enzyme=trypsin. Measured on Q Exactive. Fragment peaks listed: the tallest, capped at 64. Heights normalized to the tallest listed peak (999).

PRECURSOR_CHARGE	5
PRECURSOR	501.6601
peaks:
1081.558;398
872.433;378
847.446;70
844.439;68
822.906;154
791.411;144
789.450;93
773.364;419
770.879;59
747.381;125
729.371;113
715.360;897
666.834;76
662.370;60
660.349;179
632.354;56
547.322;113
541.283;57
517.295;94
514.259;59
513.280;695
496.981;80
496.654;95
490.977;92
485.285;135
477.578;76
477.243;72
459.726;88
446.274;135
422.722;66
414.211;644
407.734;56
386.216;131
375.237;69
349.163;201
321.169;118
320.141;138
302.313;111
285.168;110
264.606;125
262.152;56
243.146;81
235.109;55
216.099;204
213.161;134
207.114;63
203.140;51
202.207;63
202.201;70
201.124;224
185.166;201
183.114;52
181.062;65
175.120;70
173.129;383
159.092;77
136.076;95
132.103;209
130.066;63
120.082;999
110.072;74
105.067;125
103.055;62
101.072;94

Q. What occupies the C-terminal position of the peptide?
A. Arginine [R].

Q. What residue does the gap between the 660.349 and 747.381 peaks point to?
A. Difference 87.032, in line with serine (S) (residue mass 87.032).

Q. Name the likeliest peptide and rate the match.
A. RQEVFSLSQPGGHPHNWTAISR [confident]

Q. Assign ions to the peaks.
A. 101.07 -> imm(Q) | 110.07 -> imm(H) | 120.08 -> imm(F) | 159.09 -> imm(W) | 173.13 -> int. SL-CO | 175.12 -> y1 | 183.11 -> int. SL-H2O | 201.12 -> int. SL | 207.11 -> int. FS-CO | 216.10 -> int. SQ | 235.11 -> int. FS | 262.15 -> y2 | 285.17 -> b2 | 349.16 -> int. PHN | 375.24 -> y3 | 386.22 -> a3 | 414.21 -> b3 | 446.27 -> y4 | 477.24 -> y13+++ | 477.58 -> y13+++ iso1 | 485.29 -> a4 | 513.28 -> b4 | 541.28 -> y9++ | 547.32 -> y5 | 632.35 -> a5 | 660.35 -> b5 | 666.83 -> y12++ | 715.36 -> y13++ | 729.37 -> b6-H2O | 747.38 -> b6 | 770.88 -> y14-NH3++ | 822.91 -> y15++ | 847.45 -> y7 | 1081.56 -> y9

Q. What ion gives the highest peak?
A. What appears at m/z 120.082 is imm(F), namely the immonium ion of phenylalanine.